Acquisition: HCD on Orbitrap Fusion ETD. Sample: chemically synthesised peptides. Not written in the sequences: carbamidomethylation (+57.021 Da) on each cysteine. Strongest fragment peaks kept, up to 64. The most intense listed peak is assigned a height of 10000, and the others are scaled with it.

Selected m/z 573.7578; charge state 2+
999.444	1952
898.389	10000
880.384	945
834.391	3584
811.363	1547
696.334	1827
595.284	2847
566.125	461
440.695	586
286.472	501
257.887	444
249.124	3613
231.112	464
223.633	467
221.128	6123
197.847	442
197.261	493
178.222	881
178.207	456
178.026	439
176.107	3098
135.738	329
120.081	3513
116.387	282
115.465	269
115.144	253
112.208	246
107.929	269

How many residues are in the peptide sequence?
A total of 10 residues.

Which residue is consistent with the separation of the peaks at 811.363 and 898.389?
The gap amounts to 87.026; the matching residue is serine (S) at residue mass 87.032.

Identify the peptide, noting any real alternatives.
FTSDTSSRM(ox)V
Match probability: 0.99

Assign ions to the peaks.
F immonium 120.08, a2 221.13, b2-H2O 231.11, b2 249.12, y8-H2O++ 440.70, y5 595.28, y6 696.33, y7 811.36, y8-CH4SO 834.39, y8-H2O 880.38, y8 898.39, y9 999.44

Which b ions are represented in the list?
b2.

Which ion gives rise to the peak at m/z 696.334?
m/z 696.334 represents y6, namely the last 6 residues (TSSRMV), charge 1+.

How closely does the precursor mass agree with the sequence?
The m/z calculates to 573.7584, so the error is -1.1 ppm.